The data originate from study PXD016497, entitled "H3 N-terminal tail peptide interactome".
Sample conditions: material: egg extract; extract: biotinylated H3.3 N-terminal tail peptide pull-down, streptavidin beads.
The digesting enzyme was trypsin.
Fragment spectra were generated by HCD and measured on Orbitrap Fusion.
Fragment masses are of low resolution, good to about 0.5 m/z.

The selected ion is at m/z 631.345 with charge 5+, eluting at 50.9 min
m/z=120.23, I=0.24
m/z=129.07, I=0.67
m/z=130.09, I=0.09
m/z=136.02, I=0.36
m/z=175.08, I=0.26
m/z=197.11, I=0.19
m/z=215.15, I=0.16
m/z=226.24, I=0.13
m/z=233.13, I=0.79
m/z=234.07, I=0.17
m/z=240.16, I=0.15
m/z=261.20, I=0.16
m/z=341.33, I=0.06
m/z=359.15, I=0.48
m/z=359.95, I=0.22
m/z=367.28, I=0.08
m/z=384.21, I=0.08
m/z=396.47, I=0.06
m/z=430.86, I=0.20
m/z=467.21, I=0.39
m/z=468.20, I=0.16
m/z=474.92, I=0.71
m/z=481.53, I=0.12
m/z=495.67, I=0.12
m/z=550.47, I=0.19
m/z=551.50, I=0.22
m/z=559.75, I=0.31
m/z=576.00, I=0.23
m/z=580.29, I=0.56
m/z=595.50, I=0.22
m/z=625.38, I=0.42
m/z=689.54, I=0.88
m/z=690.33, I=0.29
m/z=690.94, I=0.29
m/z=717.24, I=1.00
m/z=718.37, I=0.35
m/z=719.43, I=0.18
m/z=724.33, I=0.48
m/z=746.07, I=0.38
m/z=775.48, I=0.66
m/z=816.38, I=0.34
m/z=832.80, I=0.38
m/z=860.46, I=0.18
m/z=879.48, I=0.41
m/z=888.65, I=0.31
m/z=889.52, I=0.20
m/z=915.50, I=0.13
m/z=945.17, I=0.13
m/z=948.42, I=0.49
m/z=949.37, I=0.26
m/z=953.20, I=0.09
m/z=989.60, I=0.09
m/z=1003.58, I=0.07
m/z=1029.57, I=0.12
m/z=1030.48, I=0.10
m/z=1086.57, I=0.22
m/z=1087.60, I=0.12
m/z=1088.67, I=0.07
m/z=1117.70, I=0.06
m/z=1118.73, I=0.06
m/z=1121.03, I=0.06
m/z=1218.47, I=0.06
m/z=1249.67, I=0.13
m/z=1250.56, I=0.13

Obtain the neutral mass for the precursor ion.
3151.689 Da. Working: subtract the proton mass 1.00728 from the m/z, then multiply by 5.

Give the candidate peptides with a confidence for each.
FIEKPRHIEVQILGDKYGNVVHLYER
Match confidence: 99%

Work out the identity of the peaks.
136.02 [immonium Y], 175.08 [y(1)], 233.13 [a(2)], 261.20 [b(2)], 359.15 [y(5)(2+)], 467.21 [y(3)], 468.20 [y(3) M+1], 576.00 [b(9)(2+)], 580.29 [y(4)], 625.38 [b(10)(2+) or y(10)(2+)], 689.54 [b(11)(2+) or y(11)(2+)], 717.24 [y(5)], 718.37 [y(5) M+1], 746.07 [b(12)(2+)], 775.48 [y(13)(2+)], 816.38 [y(6)], 888.65 [b(15)(2+) or y(15)(2+)], 915.50 [y(7)], 1003.58 [b(8)-H2O], 1029.57 [y(8)], 1030.48 [y(8) M+1], 1086.57 [y(9)], 1087.60 [y(9) M+1], 1218.47 [b(21)(2+)], 1249.67 [b(10) or y(10)]

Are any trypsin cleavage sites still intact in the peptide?
Number missed: 2, directly after R6 and K16.